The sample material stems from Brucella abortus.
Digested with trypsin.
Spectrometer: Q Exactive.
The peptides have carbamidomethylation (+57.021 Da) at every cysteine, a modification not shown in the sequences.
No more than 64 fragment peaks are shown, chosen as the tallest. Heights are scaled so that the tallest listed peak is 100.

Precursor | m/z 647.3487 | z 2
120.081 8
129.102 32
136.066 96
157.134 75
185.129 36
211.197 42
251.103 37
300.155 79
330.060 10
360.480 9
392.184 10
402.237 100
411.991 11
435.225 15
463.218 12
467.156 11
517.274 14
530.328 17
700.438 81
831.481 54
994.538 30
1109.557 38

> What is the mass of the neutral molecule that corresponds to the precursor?
1292.683 Da, where the mass equals 2 times (m/z − 1.00728).

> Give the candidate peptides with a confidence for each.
{"ALDYMGLKPGTK": "99%"}

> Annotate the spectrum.
129.10 y1-H2O
157.13 a2
185.13 b2
300.16 b3
392.18 internal LDY
402.24 y4
435.23 a4
463.22 b4
467.16 internal DYMG
530.33 y5
700.44 y7
831.48 y8
994.54 y9
1109.56 y10